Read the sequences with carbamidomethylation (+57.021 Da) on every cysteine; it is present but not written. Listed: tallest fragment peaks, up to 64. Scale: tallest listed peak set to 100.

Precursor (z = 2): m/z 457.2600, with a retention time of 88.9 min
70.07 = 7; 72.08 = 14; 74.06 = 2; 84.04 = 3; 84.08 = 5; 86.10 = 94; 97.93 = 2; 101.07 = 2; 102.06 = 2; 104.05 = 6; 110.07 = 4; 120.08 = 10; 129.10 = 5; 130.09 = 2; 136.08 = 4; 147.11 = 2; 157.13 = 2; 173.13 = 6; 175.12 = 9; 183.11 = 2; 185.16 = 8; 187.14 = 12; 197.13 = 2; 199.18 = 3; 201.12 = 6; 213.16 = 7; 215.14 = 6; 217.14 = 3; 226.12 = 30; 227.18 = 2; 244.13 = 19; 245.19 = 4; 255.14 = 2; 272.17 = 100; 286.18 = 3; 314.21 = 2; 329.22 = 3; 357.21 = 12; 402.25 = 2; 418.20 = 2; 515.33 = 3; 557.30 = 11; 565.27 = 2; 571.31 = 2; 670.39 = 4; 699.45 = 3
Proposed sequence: [Carbamyl]-SLLVADPR
Estimated confidence: fairly confident, 90%
Modifications: carbamylation on the N-terminus
Chemical formula: C39H68N12O13
Theoretical neutral mass: 912.5029 Da
Share of listed intensity explained: 75%
Cleavages seen: 4 of 7
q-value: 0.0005
Protein match: Small ribosomal subunit protein uS9 (NEMVEDRAFT_v1g245162, A7SGN4)
Location: 113-120
Protein's organism: Nematostella vectensis
Order taken from the database: S1-L2, V4-D6
Ion assignments: 70.07 [immonium P], 72.08 [immonium V], 86.10 [immonium L/I], 175.12 [y1], 185.16 [int(LV-CO)], 199.18 [int(LL-CO)], 213.16 [int(LV)], 226.12 [b2-H2O], 227.18 [int(LL)], 244.13 [b2], 255.14 [y2-NH3], 272.17 [y2], 329.22 [a3], 357.21 [b3], 557.30 [y5], 670.39 [y6]

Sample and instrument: organism=Nematostella vectensis. Protease for the digest: trypsin. Fragmentation was carried out by HCD, with Q Exactive as the instrument.